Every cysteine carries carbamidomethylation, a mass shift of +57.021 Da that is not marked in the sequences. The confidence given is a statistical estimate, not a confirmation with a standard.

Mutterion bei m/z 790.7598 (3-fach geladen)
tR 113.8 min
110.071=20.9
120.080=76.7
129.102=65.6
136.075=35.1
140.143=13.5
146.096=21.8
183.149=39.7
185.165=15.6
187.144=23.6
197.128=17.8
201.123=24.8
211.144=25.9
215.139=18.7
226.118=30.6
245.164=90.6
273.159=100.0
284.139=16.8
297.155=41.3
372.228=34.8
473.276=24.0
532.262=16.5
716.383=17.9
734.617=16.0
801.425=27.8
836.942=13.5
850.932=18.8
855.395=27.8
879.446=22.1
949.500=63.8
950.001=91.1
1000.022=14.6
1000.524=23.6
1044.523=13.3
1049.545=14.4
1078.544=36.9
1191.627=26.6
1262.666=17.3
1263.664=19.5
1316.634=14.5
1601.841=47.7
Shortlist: {"[+26.0157]-VFVTPQAPLEAIQAYLAGHYR": 0.80}
Neutral mass: 2369.258 Da
Peak assignments:
110.071=20.9 Imm-H
120.080=76.7 Imm-F
129.102=65.6 ?
136.075=35.1 Imm-Y
140.143=13.5 ?
146.096=21.8 ?
183.149=39.7 internal-PL-CO
185.165=15.6 ?
187.144=23.6 ?
197.128=17.8 ?
201.123=24.8 internal-VT
211.144=25.9 internal-PL
215.139=18.7 ?
226.118=30.6 internal-PQ
245.164=90.6 a2
273.159=100.0 b2
284.139=16.8 ?
297.155=41.3 internal-PQA
372.228=34.8 b3
473.276=24.0 b4
532.262=16.5 y4
716.383=17.9 y6
734.617=16.0 ?
801.425=27.8 y14^2
836.942=13.5 y15^2
850.932=18.8 ?
855.395=27.8 ?
879.446=22.1 y7
949.500=63.8 y17^2
950.001=91.1 y17^2 iso1
1000.022=14.6 y18^2
1000.524=23.6 y18^2 iso1
1044.523=13.3 ?
1049.545=14.4 ?
1078.544=36.9 y9
1191.627=26.6 y10
1262.666=17.3 y11
1263.664=19.5 y11 iso1
1316.634=14.5 ?
1601.841=47.7 y14

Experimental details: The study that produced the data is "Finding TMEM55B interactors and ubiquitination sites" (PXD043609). The biological source of the sample is Homo sapiens. The sample: strain: U2OS; material: cells; genotype: overexpression of TMEM55B-GFP; extract: GFP immunoprecipitation, gel bands. Digestion: trypsin. Setup: Orbitrap Fusion Lumos, HCD.